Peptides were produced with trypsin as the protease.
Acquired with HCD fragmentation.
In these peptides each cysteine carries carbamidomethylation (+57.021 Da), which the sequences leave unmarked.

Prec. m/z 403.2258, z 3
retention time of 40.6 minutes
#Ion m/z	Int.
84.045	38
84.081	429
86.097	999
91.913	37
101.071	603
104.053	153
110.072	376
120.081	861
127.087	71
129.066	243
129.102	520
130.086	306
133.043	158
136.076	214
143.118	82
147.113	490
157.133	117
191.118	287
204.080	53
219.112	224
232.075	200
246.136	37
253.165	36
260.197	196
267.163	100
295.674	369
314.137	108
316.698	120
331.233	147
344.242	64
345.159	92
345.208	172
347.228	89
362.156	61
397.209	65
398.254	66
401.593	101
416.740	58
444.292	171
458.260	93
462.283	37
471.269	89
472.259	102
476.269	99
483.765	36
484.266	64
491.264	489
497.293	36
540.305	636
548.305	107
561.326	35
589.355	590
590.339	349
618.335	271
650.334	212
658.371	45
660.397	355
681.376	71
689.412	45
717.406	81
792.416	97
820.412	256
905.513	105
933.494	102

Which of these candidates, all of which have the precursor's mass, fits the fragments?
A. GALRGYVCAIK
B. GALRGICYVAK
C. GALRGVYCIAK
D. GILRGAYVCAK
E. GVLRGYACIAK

A, that is, GALRGYVCAIK. The matched b and y ions number 13 for A, 5 for B, 9 for C, 1 for D and 5 for E.

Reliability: 99%
Assignments: 147.113 is y1, 260.197 is y2, 331.233 is y3, 491.264 is y4, 246.136 is y4++, 590.339 is y5, 295.674 is y5++, 483.765 is y8++, 540.305 is y9++, 129.066 is b2, 398.254 is b4, 618.335 is b6, 717.406 is b7, 129.102 is y1-H2O, 130.086 is y1-NH3, 191.118 is b4-NH3++, 101.071 is a2, 689.412 is a7, 204.080 is CA-CO internal, 232.075 is CA internal, 345.159 is CAI internal, 84.081 is Imm-K-NH3, 86.097 is Imm-L/I, 133.043 is Imm-C(cam), 136.076 is Imm-Y